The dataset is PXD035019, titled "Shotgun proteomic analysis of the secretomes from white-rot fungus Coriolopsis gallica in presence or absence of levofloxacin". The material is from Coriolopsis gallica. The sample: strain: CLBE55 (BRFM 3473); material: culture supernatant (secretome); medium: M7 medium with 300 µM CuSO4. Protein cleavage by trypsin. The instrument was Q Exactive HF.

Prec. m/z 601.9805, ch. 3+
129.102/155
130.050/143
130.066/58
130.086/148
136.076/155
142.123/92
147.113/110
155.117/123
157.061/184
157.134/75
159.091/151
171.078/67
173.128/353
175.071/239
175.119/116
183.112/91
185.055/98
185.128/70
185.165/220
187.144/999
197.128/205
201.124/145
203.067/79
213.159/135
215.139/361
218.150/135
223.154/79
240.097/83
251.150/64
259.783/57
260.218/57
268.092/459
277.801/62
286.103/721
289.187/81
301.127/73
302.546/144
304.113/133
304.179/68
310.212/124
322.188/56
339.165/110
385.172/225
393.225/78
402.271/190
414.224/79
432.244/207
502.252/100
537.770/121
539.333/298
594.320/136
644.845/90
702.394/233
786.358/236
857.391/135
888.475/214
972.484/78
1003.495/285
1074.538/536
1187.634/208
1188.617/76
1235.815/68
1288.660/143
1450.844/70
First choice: DSTVITLADWYHLAAK
Confidence in the match: 0.99
PTMs: none
Precursor error: -0.3 ppm
Share of listed intensity explained: 69%
Cleavages seen: 13 of 15
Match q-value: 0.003
Protein match: laccase (lcc1, A0A1X9J0N4)
Position in protein: 163-178
Neutral mass: 1802.920 Da
Termini: one end was not made by the enzyme
Assignments: 147.113 [y1], 218.150 [y2], 289.187 [y3], 402.271 [y4], 539.333 [y5], 702.394 [y6], 888.475 [y7], 1003.495 [y8], 502.252 [y8 2+], 1074.538 [y9], 537.770 [y9 2+], 1187.634 [y10], 594.320 [y10 2+], 1288.660 [y11], 644.845 [y11 2+], 203.067 [b2], 304.113 [b3], 129.102 [y1-H2O], 130.086 [y1-NH3], 201.124 [y2-NH3], 185.055 [b2-H2O], 286.103 [b3-H2O], 385.172 [b4-H2O], 175.071 [a2], 157.134 [int. LA-CO], 185.128 [int. LA], 185.165 [int. VI-CO], 187.144 [int. IT-CO], 197.128 [int. IT-H2O], 213.159 [int. VI], 215.139 [int. IT], 223.154 [int. HL-CO], 251.150 [int. HL], 301.127 [int. YH], 322.188 [int. HLA], 393.225 [int. HLAA], 136.076 [imm. Y], 159.091 [imm. W]